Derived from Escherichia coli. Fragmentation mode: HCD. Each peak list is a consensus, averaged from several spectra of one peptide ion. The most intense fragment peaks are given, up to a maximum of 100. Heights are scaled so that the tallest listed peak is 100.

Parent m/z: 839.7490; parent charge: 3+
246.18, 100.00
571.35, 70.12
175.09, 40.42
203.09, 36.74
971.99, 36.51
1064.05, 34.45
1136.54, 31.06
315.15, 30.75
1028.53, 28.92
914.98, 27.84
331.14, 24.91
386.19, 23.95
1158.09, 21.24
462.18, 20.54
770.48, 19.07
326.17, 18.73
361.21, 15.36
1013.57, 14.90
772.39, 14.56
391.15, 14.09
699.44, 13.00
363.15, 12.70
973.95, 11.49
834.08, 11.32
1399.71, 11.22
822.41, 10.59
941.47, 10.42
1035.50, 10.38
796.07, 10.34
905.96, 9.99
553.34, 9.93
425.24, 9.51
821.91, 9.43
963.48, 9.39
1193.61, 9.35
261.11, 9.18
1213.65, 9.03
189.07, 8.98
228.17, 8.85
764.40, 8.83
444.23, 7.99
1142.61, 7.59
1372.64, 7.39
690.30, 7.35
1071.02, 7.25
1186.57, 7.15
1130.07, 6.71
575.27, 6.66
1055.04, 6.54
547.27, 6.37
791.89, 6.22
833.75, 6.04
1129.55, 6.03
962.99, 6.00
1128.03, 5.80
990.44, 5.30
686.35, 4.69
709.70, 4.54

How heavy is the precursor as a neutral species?
That works out to 2516.225 Da: (m/z − 1.00728) × 3.

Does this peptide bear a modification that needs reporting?
No modifications to list.

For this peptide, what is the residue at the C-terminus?
Lysine (K)

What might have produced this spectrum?
MAGMAIDGKDKGEAENEAKPIDVK
How sure: 99%

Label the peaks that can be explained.
175.09 a2, 189.07 internal GM, 203.09 b2, 228.17 y2-H2O, 246.18 y2, 326.17 internal PID, 331.14 internal AGMA, 361.21 y3, 363.15 a4, 391.15 b4, 425.24 internal PIDV, 462.18 b5, 547.27 a6, 553.34 y5-H2O, 571.35 y5, 575.27 b6, 690.30 b7, 699.44 y6, 764.40 y14²⁺, 770.48 y7, 772.39 y22³⁺, 796.07 y23³⁺, 833.75 precursor-H2O³⁺, 834.08 precursor-NH3³⁺, 905.96 y17-NH3²⁺, 962.99 y18-H2O²⁺, 963.48 y18-NH3²⁺, 971.99 y18²⁺, 973.95 b19²⁺, 990.44 b10, 1013.57 y9, 1028.53 y19²⁺, 1055.04 y20-H2O²⁺, 1064.05 y20²⁺, 1128.03 b22-NH3²⁺, 1136.54 b22²⁺, 1142.61 y10, 1158.09 y22²⁺, 1193.61 y23²⁺, 1213.65 y11, 1399.71 y13